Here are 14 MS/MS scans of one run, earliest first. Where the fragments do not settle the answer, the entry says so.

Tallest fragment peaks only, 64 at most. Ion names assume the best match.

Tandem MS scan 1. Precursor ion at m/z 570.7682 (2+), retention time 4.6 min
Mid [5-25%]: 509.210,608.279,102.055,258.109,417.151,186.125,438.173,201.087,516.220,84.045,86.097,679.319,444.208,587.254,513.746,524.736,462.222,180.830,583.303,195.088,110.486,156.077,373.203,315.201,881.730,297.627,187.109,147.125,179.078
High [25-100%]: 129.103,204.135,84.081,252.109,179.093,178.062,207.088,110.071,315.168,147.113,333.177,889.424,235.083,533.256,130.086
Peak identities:
E-H2O immonium 84.05
K-NH3 immonium 84.08
E immonium 102.06
H immonium 110.07
y1-H2O 129.10
y1-NH3 130.09
y1 147.11
y2-H2O 186.13
y2-NH3 187.11
internal HG 195.09
internal EA 201.09
y2 204.14
b2 252.11
internal GEA 258.11
y3-H2O 315.17
y3 333.18
b4 438.17
y4-H2O 444.21
y4 462.22
b5 509.21
y10++ 513.75
y5 533.26
b6 608.28
b7 679.32
y9 889.42
Proposed sequence: (+57.02)-GHGEAVAEEGK
P(correct): 50%
Competing matches: GH(+57.02)GEAVAEEGK (confidence 25%)

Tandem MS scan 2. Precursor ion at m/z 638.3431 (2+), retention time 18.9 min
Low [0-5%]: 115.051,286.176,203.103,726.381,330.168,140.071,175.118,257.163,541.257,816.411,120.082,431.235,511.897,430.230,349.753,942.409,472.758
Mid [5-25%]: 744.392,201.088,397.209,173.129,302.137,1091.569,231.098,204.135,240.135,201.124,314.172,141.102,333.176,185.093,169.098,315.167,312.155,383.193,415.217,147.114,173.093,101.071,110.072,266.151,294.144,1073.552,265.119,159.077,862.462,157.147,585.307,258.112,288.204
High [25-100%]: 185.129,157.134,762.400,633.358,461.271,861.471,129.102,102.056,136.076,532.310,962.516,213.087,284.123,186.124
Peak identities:
E immonium 102.06
y1-H2O 129.10
y1 147.11
a2 157.13
internal TA 173.09
internal TV-CO 173.13
b2 185.13
internal AE 201.09
internal TV 201.12
internal ET-CO 203.10
internal ET-H2O 213.09
internal ET 231.10
internal AET-H2O 284.12
a3 286.18
internal AET 302.14
internal ETV-H2O 312.16
b3 314.17
y2-H2O 315.17
internal ETV 330.17
y2 333.18
b4-H2O 397.21
b4 415.22
internal ETAK 430.23
y7++ 431.24
y3 461.27
y8-H2O++ 472.76
y4 532.31
y5 633.36
y6-H2O 744.39
y6 762.40
y7 861.47
y8 962.52
y9-H2O 1073.55
y9 1091.57
Proposed sequence: LAETVETAKE(+57.02)K
P(correct): 70%
Competing matches: LAETVETAKEK(+57.02) (confidence 5%)

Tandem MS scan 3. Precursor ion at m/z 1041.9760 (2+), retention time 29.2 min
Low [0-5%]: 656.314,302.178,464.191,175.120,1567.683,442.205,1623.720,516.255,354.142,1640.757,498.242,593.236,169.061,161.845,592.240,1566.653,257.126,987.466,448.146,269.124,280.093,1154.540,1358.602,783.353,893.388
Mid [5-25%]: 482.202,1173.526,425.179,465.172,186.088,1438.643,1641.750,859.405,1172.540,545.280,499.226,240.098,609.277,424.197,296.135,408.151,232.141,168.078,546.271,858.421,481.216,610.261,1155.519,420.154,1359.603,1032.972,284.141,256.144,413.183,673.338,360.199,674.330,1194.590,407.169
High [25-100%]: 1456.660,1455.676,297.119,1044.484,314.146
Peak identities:
b2-H2O 168.08
b2-NH3 169.06
y1 175.12
b2 186.09
y2 232.14
internal PW-CO 256.14
internal QQ 257.13
internal PW 284.14
b3-H2O 296.14
b3-NH3 297.12
b3 314.15
y3 360.20
internal PWE 413.18
b4-H2O 424.20
b4-NH3 425.18
b4 442.21
b5-H2O 481.22
b5-NH3 482.20
b5 499.23
y5 545.28
b6-H2O 609.28
b6-NH3 610.26
y6-NH3 656.31
y6 673.34
y8 859.41
b8-NH3 893.39
y9 987.47
parent-H2O++ 1032.97
y10 1044.48
y11-H2O 1155.52
y11 1173.53
y12 1359.60
y13-H2O 1438.64
y13 1456.66
y14-NH3 1567.68
y15-H2O 1623.72
y15 1641.75
Proposed sequence: QGQQGQPWEGQGQ(+0.98)QGQQGR
P(correct): 50%
Competing matches: QGQQGQPWEGQ(+0.98)GQQGQQGR (confidence 40%); QGQQGQPWEGQGQQ(+0.98)GQQGR (confidence 5%)

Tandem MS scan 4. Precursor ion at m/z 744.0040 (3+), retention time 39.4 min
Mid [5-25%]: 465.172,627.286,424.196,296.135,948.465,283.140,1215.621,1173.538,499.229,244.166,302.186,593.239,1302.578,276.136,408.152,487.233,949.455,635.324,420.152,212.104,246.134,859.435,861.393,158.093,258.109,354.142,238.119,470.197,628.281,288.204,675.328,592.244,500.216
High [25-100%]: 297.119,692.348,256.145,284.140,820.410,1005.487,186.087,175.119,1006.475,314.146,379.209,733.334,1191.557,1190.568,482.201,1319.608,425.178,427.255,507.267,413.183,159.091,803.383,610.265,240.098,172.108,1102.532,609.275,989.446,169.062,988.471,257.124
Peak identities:
a2 158.09
W immonium 159.09
b2-NH3 169.06
y1 175.12
b2 186.09
internal PW-CO 256.15
internal QQ 257.12
internal GQP 283.14
internal PW 284.14
b3-H2O 296.14
b3-NH3 297.12
b3 314.15
y3 379.21
internal PWE 413.18
b4-H2O 424.20
b4-NH3 425.18
b5-NH3 482.20
b5 499.23
y4 507.27
b6-H2O 609.28
b6 627.29
y5 635.32
y6-NH3 675.33
y6 692.35
y7-NH3 803.38
y7 820.41
y8 948.47
y9 1005.49
y11-NH3 1173.54
y11 1190.57
y12-NH3 1302.58
y12 1319.61
Proposed sequence: QGQQGQPWEGQGQQGQQGFR with an M+1 precursor
P(correct): 30%
Competing matches: QGQQGQPWEGQ(+0.98)GQQGQQGFR (confidence 15%); QGQQGQPWEGQGQ(+0.98)QGQQGFR (confidence 10%); QGQQGQ(+0.98)PWEGQGQQGQQGFR (confidence 10%)

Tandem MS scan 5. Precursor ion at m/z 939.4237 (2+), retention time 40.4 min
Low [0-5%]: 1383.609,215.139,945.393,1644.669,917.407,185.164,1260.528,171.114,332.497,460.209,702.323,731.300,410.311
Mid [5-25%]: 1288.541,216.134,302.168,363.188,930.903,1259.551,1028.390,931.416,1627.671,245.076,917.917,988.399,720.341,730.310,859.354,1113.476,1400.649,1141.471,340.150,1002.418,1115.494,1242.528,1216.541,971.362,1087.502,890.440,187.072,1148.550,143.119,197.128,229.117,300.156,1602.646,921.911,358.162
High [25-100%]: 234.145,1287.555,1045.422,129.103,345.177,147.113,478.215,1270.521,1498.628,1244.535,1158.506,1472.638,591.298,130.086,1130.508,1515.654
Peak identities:
y1-H2O 129.10
y1-NH3 130.09
internal GI-CO 143.12
y1 147.11
internal GI 171.11
internal GE 187.07
y2-H2O 216.13
internal ID 229.12
y2 234.15
internal DE 245.08
internal EGI 300.16
internal EID-H2O 340.15
y3-H2O 345.18
internal EID 358.16
y3 363.19
y4-H2O 460.21
y4 478.22
y5 591.30
y6-H2O 702.32
y6 720.34
b7 730.31
b8 859.35
y8 890.44
parent-NH3++ 930.90
b9-NH3 971.36
b9 988.40
b10-NH3 1028.39
b10 1045.42
y10-H2O 1130.51
b11-NH3 1141.47
b11 1158.51
y11-H2O 1259.55
b12-NH3 1270.52
b12 1287.56
b13-NH3 1383.61
b13 1400.65
b14-NH3 1498.63
b14 1515.65
b15-NH3 1627.67
Proposed sequence: (+43.01)-SGGERAEEEGIEIDESK
P(correct): 80%

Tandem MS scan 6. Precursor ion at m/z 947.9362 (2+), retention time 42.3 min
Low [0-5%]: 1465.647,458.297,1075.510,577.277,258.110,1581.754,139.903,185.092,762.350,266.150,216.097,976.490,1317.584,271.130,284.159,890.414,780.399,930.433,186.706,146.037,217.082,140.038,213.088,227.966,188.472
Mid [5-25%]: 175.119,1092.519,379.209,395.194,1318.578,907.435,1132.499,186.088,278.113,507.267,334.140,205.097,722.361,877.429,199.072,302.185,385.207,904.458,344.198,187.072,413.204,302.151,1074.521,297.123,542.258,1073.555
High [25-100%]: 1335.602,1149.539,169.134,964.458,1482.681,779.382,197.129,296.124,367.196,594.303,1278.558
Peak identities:
internal PV-CO 169.13
y1 175.12
internal SP 185.09
internal GQ 186.09
internal GE 187.07
internal PV 197.13
b2-H2O 199.07
internal FG 205.10
internal QS 216.10
b2 217.08
internal SPV-H2O 266.15
internal SPV 284.16
b3-H2O 296.12
internal FGE 334.14
internal PVF 344.20
y3 379.21
a4 385.21
b4-H2O 395.19
b4 413.20
y4 507.27
b5-H2O 542.26
y5-NH3 577.28
y5 594.30
y6 722.36
y7-NH3 762.35
y7 779.38
y8-NH3 890.41
y8 907.44
y9 964.46
y10 1092.52
y11 1149.54
y13-H2O 1317.58
y13-NH3 1318.58
y13 1335.60
y14-NH3 1465.65
y14 1482.68
y15 1581.75
Proposed sequence: ESPVFGEGQGQGQSQGFR
P(correct): 99%

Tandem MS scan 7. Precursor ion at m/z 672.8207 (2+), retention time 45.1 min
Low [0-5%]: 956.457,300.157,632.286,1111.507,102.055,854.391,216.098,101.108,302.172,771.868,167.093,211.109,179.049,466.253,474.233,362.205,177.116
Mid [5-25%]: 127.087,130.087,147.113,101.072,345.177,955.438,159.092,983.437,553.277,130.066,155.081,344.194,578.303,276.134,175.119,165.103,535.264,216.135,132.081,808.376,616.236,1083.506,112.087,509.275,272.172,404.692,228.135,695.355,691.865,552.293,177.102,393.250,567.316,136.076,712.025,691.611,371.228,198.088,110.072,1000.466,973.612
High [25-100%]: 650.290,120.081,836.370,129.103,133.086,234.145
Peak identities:
Q immonium 101.07
K immonium 101.11
R-NH3 immonium 112.09
F immonium 120.08
y1-H2O 129.10
y1-NH3 130.09
y1 147.11
W immonium 159.09
internal QS-H2O 198.09
internal QS 216.10
y2-H2O 216.14
y2 234.15
internal FQ 276.13
y3-H2O 344.19
y3-NH3 345.18
y3 362.21
y4 509.28
b4 535.26
b5-H2O 632.29
b5 650.29
y5 695.36
a6 808.38
b6 836.37
a7 955.44
b7 983.44
a8 1083.51
b8 1111.51
Proposed sequence: (+57.02)-RSFSDWFQSK
P(correct): 65%

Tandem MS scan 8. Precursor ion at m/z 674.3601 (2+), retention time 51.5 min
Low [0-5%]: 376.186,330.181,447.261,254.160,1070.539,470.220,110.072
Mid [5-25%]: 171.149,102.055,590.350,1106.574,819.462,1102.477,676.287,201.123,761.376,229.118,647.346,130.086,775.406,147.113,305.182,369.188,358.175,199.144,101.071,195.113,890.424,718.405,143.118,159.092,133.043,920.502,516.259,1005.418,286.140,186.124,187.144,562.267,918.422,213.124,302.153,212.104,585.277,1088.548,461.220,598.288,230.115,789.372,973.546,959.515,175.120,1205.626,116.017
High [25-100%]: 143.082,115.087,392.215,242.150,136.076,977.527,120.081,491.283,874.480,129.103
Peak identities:
Q immonium 101.07
E immonium 102.06
a1 115.09
y1-H2O 129.10
y1-NH3 130.09
b1 143.08
y1 147.11
internal VV-CO 171.15
internal VV 199.14
internal VE-CO 201.12
internal TQ-H2O 212.10
internal VE 229.12
internal TQ 230.12
b2 242.15
internal VEG 286.14
y3 305.18
y4 392.22
y5 491.28
y6 590.35
y7 718.41
y8 819.46
y9 920.50
y10-H2O 959.52
y10 977.53
y11-H2O 1088.55
y11 1106.57
y12 1205.63
Proposed sequence: (+43.01)-VVEGTTQVVSGTK
P(correct): 85%

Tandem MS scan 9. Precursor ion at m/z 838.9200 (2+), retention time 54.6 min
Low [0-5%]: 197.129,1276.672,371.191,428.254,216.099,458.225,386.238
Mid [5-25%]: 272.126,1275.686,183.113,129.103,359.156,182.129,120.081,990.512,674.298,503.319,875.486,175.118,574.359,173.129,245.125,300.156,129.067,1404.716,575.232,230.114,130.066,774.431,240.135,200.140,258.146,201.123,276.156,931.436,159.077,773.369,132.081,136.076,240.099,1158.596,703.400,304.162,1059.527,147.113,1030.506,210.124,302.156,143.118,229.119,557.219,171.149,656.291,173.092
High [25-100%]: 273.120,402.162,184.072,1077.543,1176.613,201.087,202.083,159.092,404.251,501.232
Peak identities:
y1-H2O 129.10
y1 147.11
internal TA 173.09
b2-H2O 184.07
internal AE 201.09
internal EV-CO 201.12
b2 202.08
internal EV 229.12
a3 245.13
y2-H2O 258.15
internal AAE 272.13
b3 273.12
y2 276.16
internal AEV 300.16
internal AAEV 371.19
y3-H2O 386.24
b4 402.16
y3 404.25
internal EAVK 428.25
b5 501.23
y4 503.32
y5 574.36
y6 703.40
y7 774.43
y8 875.49
y9 990.51
y10-H2O 1059.53
y10 1077.54
y11-H2O 1158.60
y11 1176.61
y12 1275.69
y13 1404.72
Proposed sequence: (+43.01)-SAAEVVSDTAEAVKEK
P(correct): 90%

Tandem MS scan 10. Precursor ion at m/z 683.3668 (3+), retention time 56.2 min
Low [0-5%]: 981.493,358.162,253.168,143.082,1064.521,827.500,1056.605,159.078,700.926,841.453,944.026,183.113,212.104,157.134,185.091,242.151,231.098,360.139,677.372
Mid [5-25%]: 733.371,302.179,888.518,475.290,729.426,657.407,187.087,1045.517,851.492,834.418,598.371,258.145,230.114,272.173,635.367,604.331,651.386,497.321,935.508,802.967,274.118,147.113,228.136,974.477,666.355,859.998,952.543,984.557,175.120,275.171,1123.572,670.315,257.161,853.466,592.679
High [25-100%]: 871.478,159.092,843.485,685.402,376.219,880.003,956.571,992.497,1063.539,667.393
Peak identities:
y1 147.11
internal GT 159.08
W immonium 159.09
internal TQ-H2O 212.10
internal GAV 228.14
internal TQ 230.11
internal TE 231.10
internal IAG 242.15
b2-NH3 253.17
y2-H2O 257.16
y2-NH3 258.15
internal SW 274.12
y2 275.17
internal EEV 358.16
internal TEE 360.14
y3 376.22
y4 475.29
b5 497.32
b6 598.37
y5 604.33
a7 657.41
b7-H2O 667.39
b7 685.40
y6 733.37
y7 834.42
a8 843.49
b8-H2O 853.47
b8 871.48
a9 956.57
y9-H2O 974.48
b9 984.56
y9 992.50
y10-H2O 1045.52
y10 1063.54
Proposed sequence: LRGAVTSWIAGTTEEVTQK with an M+1 precursor
P(correct): 99%

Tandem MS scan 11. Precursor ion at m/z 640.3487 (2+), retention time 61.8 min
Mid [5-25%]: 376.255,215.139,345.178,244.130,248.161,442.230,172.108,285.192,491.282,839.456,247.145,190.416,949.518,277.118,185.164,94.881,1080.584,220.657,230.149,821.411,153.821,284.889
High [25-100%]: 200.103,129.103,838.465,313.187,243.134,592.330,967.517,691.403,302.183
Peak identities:
y1-H2O 129.10
a2 172.11
b2 200.10
internal IE-CO 215.14
y2-H2O 230.15
internal IE 243.13
internal DK 244.13
internal FV 247.15
y2 248.16
internal EF 277.12
a3 285.19
b3 313.19
internal TDK 345.18
y3 376.26
b4 442.23
y4 491.28
y5 592.33
y6 691.40
y7 838.47
y8 967.52
y9 1080.58
Proposed sequence: (+43.01)-GVIEFVTDKTK
P(correct): 90%

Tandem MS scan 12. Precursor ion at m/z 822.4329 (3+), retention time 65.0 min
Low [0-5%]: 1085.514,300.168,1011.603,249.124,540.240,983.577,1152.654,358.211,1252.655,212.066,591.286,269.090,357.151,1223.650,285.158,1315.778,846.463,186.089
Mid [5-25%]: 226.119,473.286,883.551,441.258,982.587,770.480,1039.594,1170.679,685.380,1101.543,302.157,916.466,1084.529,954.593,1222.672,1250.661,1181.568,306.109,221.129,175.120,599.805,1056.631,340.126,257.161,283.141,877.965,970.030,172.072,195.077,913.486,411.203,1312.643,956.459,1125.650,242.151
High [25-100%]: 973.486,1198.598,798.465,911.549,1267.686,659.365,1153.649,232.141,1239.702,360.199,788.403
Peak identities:
b1 172.07
y1 175.12
internal QG 186.09
b3++ 221.13
internal PQ 226.12
y2 232.14
internal LQ 242.15
a2 257.16
internal PQG 283.14
b2 285.16
internal AGNN 357.15
internal PFL 358.21
y3 360.20
internal PQGQ 411.20
b3 441.26
y4 473.29
internal PQGQE 540.24
y10-NH3++ 591.29
y10++ 599.81
y5 659.37
b5 685.38
y6 788.40
b6 798.47
a7 883.55
b7 911.55
y7 916.47
a8 954.59
y8-NH3 956.46
y8 973.49
b8 982.59
y9-NH3 1084.53
y9 1101.54
a10 1125.65
b10 1153.65
y10-NH3 1181.57
y10 1198.60
a11 1239.70
b11-NH3 1250.66
b11 1267.69
y11 1312.64
Proposed sequence: (+57.02)-NLRPFLIAGNNPQGQEWLQGR
P(correct): 85%

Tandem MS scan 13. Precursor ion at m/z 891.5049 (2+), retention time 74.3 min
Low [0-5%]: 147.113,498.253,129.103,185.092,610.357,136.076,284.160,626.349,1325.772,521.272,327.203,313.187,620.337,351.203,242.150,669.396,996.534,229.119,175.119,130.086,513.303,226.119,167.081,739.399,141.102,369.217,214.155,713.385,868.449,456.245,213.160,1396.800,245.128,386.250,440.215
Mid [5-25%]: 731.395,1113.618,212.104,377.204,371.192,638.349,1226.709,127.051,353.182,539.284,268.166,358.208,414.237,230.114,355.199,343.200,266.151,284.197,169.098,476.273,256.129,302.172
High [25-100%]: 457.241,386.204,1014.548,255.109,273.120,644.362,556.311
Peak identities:
y1-H2O 129.10
y1-NH3 130.09
internal PA-CO 141.10
y1 147.11
internal PS-H2O 167.08
internal PA 169.10
internal PS 185.09
internal VI 213.16
internal QL-CO 214.16
internal QL 242.15
a2 245.13
b2-H2O 255.11
internal SPA 256.13
internal VPS-H2O 266.15
internal PAV 268.17
b2 273.12
internal VPS 284.16
internal LAV 284.20
internal QLA 313.19
internal VSPA 355.20
a3 358.21
internal PAVT 369.22
internal PSVS 371.19
y3 377.20
b3 386.20
b4-NH3 440.22
b4 457.24
y4 476.27
internal PAVTE 498.25
b5-NH3 539.28
b5 556.31
y6-H2O 626.35
y6 644.36
b6 669.40
y7-H2O 713.39
y7 731.40
y10-H2O 996.53
y10 1014.55
y11 1113.62
y12 1226.71
y13 1325.77
y14 1396.80
Proposed sequence: (+43.01)-TQLAVIVPSVSPAVTEK
P(correct): 90%

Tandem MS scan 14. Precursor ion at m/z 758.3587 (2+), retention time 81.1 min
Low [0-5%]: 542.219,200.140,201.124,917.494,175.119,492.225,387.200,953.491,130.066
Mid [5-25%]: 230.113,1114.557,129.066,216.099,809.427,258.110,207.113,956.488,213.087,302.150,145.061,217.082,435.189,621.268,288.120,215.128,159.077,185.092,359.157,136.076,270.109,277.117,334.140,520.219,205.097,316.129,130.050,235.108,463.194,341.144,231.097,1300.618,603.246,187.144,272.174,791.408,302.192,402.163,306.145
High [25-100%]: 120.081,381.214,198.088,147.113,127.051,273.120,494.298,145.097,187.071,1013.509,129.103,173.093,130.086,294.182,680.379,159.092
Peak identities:
F immonium 120.08
internal AG 129.07
y1-H2O 129.10
y1-NH3 130.09
b1 145.06
y1 147.11
internal TG 159.08
W immonium 159.09
internal GE 187.07
b2-H2O 198.09
internal IS 201.12
internal GF 205.10
internal SF-CO 207.11
internal ET-H2O 213.09
b2 216.10
internal ET 231.10
internal SF 235.11
internal AGE 258.11
internal GET-H2O 270.11
b3 273.12
internal FE 277.12
internal GET 288.12
y2 294.18
internal TGF 306.15
internal EW 316.13
internal GFE 334.14
internal AGET 359.16
y3 381.21
internal WIS 387.20
b4 402.16
internal ETGF 435.19
y4 494.30
internal GFEW 520.22
b6-H2O 542.22
y5 680.38
y6-H2O 791.41
y6 809.43
y7 956.49
y8 1013.51
y9 1114.56
y11 1300.62
Proposed sequence: (+43.01)-TAGETGFEWISFK
P(correct): 90%

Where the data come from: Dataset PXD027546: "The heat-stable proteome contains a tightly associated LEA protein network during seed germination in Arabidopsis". Organism(s): Arabidopsis thaliana. Sample details: strain: Col-0; genotype: wild type; extract: heat-stable protein fraction. Cleavage enzyme: trypsin. Recorded with HCD fragmentation (instrument: Q Exactive HF).